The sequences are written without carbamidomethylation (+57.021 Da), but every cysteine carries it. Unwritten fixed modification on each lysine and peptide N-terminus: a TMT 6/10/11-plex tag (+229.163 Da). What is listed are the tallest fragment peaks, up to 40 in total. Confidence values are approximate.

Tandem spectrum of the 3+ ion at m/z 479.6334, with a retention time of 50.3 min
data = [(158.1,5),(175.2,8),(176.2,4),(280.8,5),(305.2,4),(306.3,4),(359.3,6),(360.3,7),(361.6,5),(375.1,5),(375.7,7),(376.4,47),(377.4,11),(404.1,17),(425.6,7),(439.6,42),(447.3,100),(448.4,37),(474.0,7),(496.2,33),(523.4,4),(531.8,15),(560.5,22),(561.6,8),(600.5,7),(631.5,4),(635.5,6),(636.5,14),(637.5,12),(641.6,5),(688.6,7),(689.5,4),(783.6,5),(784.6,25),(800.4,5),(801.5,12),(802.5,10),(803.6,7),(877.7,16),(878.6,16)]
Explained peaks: {"280.8": "y3(2+)", "376.4": "y1", "377.4": "y1 iso1", "404.1": "b6(2+)", "439.6": "b7(2+)", "447.3": "y2", "448.4": "y2 iso1", "474.0": "p-H2O(3+)", "496.2": "b8(2+)", "531.8": "b9(2+)", "560.5": "y3", "561.6": "y3 iso1", "631.5": "y4", "877.7": "b7"}
Sequence: SAALFSAIAK - 99%
Mass error: -1.4 ppm | Share of listed intensity explained: 64% | Bonds covered: 4 of 9 | Order taken from the database: S1-S6

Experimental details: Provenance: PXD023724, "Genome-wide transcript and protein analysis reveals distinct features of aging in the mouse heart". The sample was taken from Mus musculus. Conditions of this sample: strain: Diversity Outbred; material: heart; mixed in run: 10 mice of ages 6, 12 and 18 months, both sexes. Digestion enzyme: trypsin. The measurements used Orbitrap Fusion as the mass spectrometer and CID for fragmentation. Fragments were measured at unit resolution, so match them within 0.5 m/z.